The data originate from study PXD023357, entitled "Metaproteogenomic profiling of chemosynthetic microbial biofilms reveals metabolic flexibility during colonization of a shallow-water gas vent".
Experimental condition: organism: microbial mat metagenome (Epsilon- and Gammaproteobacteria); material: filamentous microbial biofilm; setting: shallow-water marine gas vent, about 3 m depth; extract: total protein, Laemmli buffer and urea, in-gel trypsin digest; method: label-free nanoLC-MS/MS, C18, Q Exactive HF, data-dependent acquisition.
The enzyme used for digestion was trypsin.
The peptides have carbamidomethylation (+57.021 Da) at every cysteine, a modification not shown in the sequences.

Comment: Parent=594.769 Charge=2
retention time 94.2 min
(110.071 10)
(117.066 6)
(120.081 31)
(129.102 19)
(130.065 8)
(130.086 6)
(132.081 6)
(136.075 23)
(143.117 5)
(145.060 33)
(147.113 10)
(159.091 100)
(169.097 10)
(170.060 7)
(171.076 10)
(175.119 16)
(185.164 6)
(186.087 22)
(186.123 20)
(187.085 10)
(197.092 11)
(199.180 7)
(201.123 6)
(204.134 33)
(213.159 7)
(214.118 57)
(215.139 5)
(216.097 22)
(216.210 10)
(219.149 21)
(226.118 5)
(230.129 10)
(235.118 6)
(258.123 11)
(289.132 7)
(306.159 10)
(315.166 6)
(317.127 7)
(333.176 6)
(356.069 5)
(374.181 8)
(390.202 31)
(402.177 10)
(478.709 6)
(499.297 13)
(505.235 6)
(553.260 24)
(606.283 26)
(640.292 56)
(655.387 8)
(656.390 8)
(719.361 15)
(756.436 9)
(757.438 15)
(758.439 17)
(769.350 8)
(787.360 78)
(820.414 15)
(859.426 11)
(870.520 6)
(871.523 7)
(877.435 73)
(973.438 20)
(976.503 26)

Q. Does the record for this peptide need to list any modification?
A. No, none to report.

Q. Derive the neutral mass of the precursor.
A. Using (m/z − 1.00728) × 2, the mass is 1187.523 Da.

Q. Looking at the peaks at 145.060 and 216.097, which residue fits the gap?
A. Gap 71.037: alanine (A), residue mass 71.037.

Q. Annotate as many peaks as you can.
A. y1 (147.113), y2 (204.134), y3 (333.176), y5 (553.260), y6 (640.292), y7 (787.360), y8 (973.438), b2 (145.060), b3 (216.097), b4 (402.177), y1-H2O (129.102), y1-NH3 (130.086), y2-H2O (186.123), y3-H2O (315.166), y7-H2O (769.350), y8-NH3 2+ (478.709), a2 (117.066), a4 (374.181), int(AW-CO) (230.129), int(AW) (258.123), imm. F (120.081), imm. Y (136.075), imm. W (159.091)

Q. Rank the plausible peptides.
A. SGAWFSYGEGK (prob. 99%)